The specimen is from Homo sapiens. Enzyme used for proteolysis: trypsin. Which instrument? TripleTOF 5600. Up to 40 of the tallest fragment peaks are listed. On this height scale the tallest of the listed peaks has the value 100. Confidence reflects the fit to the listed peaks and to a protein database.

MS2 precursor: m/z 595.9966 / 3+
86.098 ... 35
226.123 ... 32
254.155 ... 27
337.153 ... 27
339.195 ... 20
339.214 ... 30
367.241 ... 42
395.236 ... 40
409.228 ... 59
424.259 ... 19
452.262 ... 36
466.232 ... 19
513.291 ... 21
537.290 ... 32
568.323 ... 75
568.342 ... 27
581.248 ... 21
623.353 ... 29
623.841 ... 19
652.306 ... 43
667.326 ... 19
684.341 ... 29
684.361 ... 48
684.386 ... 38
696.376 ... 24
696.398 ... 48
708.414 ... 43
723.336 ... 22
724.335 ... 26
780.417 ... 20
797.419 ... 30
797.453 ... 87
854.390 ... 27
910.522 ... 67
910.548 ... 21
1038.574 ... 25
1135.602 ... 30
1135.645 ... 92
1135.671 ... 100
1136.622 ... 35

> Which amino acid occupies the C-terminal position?
R, that is, arginine.

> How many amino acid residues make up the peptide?
Peptide length = 16 residues.

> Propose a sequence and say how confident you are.
[Gln->pyro-Glu]-QGILGAQPQLIFQPHR (99%)

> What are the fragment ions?
imm(L/I)	86.098
a3+	254.155
b4+	395.236
y3+	409.228
y4+	537.290
y9++	568.323
y10-NH3++	623.841
y5-NH3+	667.326
y5+	684.361
y12++	696.376
y6-NH3+	780.417
b15-H2O++	797.419
y6+	797.453
y7+	910.522
y8+	1038.574
y9+	1135.645

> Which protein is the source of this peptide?
Cell cycle and apoptosis regulator protein 2 (CCAR2, Q8N163), residues 139 to 154.